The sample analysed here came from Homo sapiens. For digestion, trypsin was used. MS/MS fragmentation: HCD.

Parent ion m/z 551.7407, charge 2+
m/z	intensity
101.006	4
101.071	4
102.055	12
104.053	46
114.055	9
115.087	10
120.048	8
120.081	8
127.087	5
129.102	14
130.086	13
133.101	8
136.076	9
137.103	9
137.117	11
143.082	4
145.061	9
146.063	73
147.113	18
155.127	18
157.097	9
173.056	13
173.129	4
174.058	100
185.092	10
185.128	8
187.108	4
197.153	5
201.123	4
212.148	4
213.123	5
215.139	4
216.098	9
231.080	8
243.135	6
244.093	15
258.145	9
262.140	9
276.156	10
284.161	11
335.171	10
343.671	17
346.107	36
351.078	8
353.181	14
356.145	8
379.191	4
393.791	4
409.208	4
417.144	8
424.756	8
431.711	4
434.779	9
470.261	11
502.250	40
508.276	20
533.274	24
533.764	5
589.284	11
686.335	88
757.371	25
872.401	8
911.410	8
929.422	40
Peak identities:
mz,ion
147.113,y1 +K
276.156,y2 +E
502.250,y4 +PE
589.284,y5 +S
686.335,y6 +P
343.671,y6++
757.371,y7 +A
379.191,y7++
872.401,y8 +D
929.422,y9 +G
174.058,b1 +[Acetyl]-M
231.080,b2 +G
346.107,b3 +D
417.144,b4 +A
129.102,y1-H2O
130.086,y1-NH3
258.145,y2-H2O
911.410,y9-H2O
146.063,a1
145.061,int GD-CO
157.097,int PS-CO
173.056,int GD
185.092,int PS
244.093,int GDA
353.181,int APSP
356.145,int PEE
102.055,imm E
104.053,imm M
Possible sequences:
1. [Acetyl]-MGDAPSPEEK - secure
PTMs: acetylation on the N-terminus
Theoretical neutral mass: 1101.4648 Da
Precursor mass error: +1.8 ppm
Protein: Tyrosine--tRNA ligase, cytoplasmic (YARS1, P54577)
Residues: 1-10
Order taken from the database: P7-E8